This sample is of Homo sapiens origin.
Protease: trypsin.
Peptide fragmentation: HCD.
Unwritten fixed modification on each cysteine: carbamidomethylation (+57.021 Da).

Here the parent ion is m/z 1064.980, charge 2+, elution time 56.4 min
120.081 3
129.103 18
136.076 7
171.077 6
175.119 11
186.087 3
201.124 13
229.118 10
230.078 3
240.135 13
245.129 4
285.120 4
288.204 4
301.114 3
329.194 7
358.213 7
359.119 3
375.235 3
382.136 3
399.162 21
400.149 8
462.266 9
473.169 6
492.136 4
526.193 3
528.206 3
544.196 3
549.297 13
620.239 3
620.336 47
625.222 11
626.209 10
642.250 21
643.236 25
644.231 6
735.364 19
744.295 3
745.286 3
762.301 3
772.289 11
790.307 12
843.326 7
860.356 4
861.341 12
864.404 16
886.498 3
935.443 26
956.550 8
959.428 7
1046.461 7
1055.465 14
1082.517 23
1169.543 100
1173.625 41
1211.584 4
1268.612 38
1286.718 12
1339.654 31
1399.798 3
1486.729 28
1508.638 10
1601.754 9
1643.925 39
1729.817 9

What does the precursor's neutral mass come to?
That works out to 2127.945 Da: (m/z − 1.00728) × 2.

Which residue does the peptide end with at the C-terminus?
Residue: arginine (R).

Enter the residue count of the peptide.
A total of 20 residues.

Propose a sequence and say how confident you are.
[+42.0106]-GANDQDFAVSFAEDASSSLR
Estimated probability: 0.99
Other candidates: nothing close

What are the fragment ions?
120.081 -> immonium F; 171.077 -> b2; 175.119 -> y1; 186.087 -> int AN; 201.124 -> int SL; 230.078 -> int ND; 285.120 -> b3; 288.204 -> y2; 301.114 -> int AND; 358.213 -> y3-NH3; 359.119 -> int DQD; 375.235 -> y3; 382.136 -> b4-H2O; 400.149 -> b4; 462.266 -> y4; 528.206 -> b5; 549.297 -> y5; 620.336 -> y6; 625.222 -> b6-H2O; 626.209 -> b6-NH3; 643.236 -> b6; 735.364 -> y7; 772.289 -> b7-H2O; 790.307 -> b7; 843.326 -> b8-H2O; 861.341 -> b8; 864.404 -> y8; 935.443 -> y9; 1082.517 -> y10; 1169.543 -> y11; 1268.612 -> y12; 1339.654 -> y13; 1486.729 -> y14; 1601.754 -> y15; 1729.817 -> y16

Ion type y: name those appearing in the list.
y1, y2, y3, y4, y5, y6, y7, y8, y9, y10, y11, y12, y13, y14, y15 and y16.

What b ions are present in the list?
b2, b3, b4, b5, b6, b7 and b8.